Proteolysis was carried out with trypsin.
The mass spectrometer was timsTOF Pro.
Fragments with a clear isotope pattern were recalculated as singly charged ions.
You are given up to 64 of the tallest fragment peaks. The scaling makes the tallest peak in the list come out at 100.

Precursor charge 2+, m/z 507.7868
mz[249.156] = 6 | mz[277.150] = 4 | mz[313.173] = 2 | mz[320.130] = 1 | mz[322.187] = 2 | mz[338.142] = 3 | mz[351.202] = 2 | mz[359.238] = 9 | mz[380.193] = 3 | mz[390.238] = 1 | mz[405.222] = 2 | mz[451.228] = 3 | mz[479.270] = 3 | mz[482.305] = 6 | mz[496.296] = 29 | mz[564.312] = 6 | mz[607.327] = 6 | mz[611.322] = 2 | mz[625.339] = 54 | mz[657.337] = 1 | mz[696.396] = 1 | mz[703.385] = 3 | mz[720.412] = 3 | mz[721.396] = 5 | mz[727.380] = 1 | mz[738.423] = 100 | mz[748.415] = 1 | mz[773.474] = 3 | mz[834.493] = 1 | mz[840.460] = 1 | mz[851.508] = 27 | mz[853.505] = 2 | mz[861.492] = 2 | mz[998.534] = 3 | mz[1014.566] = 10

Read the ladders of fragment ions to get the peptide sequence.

The precursor at m/z 507.7868 with charge 2+ has a neutral mass of 1013.559 Da.

y-ion ladder, read starting at the C-terminus, from H2O plus a proton (19.018):
y? 359.238: +340.220 = residues left unassigned
y? 496.296: +137.058 = H
y? 625.339: +129.043 = E
y? 738.423: +113.084 = L/I
y? 851.508: +113.085 = L/I
Delta mass, final y ion to intact peptide (MH+): 163.06 = Y

b ladder, starting at 1.007 for a proton, read from the N-terminus:
b2 277.150: +276.143 = a gap that may be L/I + Y (this step gives no order)
b3 390.238: +113.088 = L/I
b? 727.380: +337.142 = residues left unassigned
b? 840.460: +113.080 = L/I
Delta (MH+ - H2O - last b): 156.10 = R

Given the precursor mass, the b ion at 727.380 and the y ion at 359.238 break bonds that are 71.04 apart: A

The matched peptide is YLLEHAIR, calculated mass 1013.566 Da. Telling L from I takes more than these masses.

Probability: 0.99
Annotation: a2+ (249.156), b2+ (277.150), y5++ (313.173), int(HAI) (322.187), int(EHA) (338.142), y3+ (359.238), int(LEH) (380.193), b3+ (390.238), int(LEHA) (451.228), y4-NH3+ (479.270), y4+ (496.296), y5-H2O+ (607.327), y5+ (625.339), y6-H2O+ (720.412), y6-NH3+ (721.396), b6+ (727.380), y6+ (738.423), b7+ (840.460), y7+ (851.508), parent+ (1014.566)